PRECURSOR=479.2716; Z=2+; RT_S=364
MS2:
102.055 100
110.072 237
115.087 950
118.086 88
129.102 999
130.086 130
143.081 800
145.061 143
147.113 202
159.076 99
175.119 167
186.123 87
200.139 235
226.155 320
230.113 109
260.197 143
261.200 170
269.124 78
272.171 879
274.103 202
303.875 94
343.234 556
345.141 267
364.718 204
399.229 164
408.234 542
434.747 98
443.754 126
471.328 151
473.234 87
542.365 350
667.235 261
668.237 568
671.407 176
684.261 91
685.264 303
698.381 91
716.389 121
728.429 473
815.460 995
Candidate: AASGEAKPKV (prob. 0.99)
PTMs: none
Elemental formula: C41H72N12O14
Monoisotopic mass: 956.5291 Da
Precursor mass error: -0.5 ppm
Bond coverage: 8 of 9
Protein: Histone H1.2 (H1-2, P16403)
Location: 111-120
Neutral mass: 956.529 Da
Residues whose order the peaks leave open: P8-K9
Annotation:
mz,ion
102.055,imm(E)
115.087,a2+
118.086,y1+
143.081,b2+
145.061,int SG
159.076,int AS
200.139,int AK
226.155,int KP
230.113,b3+
269.124,b4-H2O+
274.103,int SGE
343.234,y3+
345.141,int ASGE
364.718,y7++
399.229,y8-H2O++
408.234,y8++
434.747,y9-H2O++
443.754,y9++
471.328,y4+
542.365,y5+
671.407,y6+
728.429,y7+
815.460,y8+

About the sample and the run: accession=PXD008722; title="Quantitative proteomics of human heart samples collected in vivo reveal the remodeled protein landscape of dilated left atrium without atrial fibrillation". The analysed material came from Homo sapiens. Conditions of this sample: material: right atrium biopsy; clinical group: mitral valve regurgitation; fraction: 6. The digesting enzyme was trypsin. Instrument: Q Exactive (fragmentation by HCD).